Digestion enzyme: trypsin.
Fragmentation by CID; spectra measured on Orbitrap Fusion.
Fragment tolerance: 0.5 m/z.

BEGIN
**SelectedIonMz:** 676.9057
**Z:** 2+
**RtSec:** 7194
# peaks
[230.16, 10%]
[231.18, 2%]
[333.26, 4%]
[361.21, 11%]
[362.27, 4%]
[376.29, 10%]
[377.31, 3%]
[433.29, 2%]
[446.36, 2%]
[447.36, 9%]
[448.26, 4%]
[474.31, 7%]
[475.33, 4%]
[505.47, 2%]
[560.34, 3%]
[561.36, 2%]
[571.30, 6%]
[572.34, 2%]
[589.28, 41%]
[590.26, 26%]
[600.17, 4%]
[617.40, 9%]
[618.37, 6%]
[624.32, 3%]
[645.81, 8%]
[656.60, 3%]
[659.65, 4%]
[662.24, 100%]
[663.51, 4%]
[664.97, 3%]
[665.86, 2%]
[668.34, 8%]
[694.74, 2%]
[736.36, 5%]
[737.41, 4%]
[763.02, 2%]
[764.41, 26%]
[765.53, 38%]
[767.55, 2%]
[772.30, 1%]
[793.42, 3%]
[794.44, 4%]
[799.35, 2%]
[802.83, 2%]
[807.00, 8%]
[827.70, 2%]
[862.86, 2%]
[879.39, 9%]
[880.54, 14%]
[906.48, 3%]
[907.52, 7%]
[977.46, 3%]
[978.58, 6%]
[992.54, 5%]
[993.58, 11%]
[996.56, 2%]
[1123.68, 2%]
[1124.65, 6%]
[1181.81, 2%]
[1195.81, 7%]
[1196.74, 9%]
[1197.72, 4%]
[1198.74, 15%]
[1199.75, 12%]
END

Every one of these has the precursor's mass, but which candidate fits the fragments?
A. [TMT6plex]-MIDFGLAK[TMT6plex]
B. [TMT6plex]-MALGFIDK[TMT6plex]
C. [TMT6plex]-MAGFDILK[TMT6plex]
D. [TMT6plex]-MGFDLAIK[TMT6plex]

[TMT6plex]-MIDFGLAK[TMT6plex], listed as A.

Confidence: confident
Fragment matches: 376.29 (y1); 447.36 (y2); 560.34 (y3); 617.40 (y4); 764.41 (y5); 879.39 (y6); 992.54 (y7); 361.21 (b1); 474.31 (b2); 589.28 (b3); 736.36 (b4); 793.42 (b5); 906.48 (b6); 977.46 (b7); 571.30 (b3-H2O); 333.26 (a1); 446.36 (a2); 362.27 (b1 isotope); 377.31 (y1 isotope); 448.26 (y2 isotope); 572.34 (b3-H2O isotope)